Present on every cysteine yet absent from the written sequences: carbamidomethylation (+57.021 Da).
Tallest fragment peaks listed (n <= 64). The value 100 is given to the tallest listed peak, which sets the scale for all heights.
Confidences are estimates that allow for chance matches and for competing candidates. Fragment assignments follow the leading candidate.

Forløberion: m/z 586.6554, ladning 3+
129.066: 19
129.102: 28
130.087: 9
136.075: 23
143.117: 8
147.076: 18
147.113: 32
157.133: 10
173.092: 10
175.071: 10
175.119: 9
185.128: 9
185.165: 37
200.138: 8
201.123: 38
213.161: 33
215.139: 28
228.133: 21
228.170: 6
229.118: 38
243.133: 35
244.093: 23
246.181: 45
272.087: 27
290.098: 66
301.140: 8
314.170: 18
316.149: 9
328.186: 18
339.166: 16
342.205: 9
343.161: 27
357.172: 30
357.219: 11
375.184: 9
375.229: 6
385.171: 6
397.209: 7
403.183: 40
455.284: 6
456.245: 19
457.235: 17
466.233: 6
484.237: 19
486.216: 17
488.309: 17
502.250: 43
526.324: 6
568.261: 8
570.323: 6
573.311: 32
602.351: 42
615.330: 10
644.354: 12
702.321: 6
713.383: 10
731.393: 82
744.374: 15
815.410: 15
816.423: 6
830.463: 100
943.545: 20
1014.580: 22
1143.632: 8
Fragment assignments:
- y1 +K, 147.113
- y2 +V, 246.181
- y4 +LE, 488.309
- y5 +N, 602.351
- y6 +E, 731.393
- y7 +V, 830.463
- y8 +I, 943.545
- y9 +A, 1014.580
- y10 +E, 1143.632
- b2 +SS, 175.071
- b3 +D, 290.098
- b4 +L, 403.183
- b5 +V, 502.250
- b6 +I, 615.330
- b7 +E, 744.374
- b8 +A, 815.410
- y1-H2O, 129.102
- y1-NH3, 130.087
- y2-H2O, 228.170
- y6-H2O, 713.383
- b3-H2O, 272.087
- b4-H2O, 385.171
- b5-H2O, 484.237
- a2, 147.076
- internal-AI-CO, 157.133
- internal-AI, 185.128
- internal-LV-CO, 185.165
- internal-NL-CO, 200.138
- internal-DL-CO, 201.123
- internal-LV, 213.161
- internal-IE-CO, 215.139
- internal-NL, 228.133
- internal-DL, 229.118
- internal-IE, 243.133
- internal-EN, 244.093
- internal-IEA, 314.170
- internal-SDL, 316.149
- internal-DLV, 328.186
- internal-VIE, 342.205
- internal-VEN, 343.161
- internal-LVIE, 455.284
- internal-IVEN, 456.245
- internal-ENLE, 486.216
Proposed peptides:
- SSDLVIEAIVENLEVK | 0.99
Monoisotopic mass: 1756.9458 Da
Explained intensity: 81%
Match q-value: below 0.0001
Protein's organism: Dreissena polymorpha
Stretches of unproven order: L13-E14

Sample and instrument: The sample was prepared from Dreissena polymorpha. Proteolysis was carried out with trypsin. Data acquired on Q Exactive HF.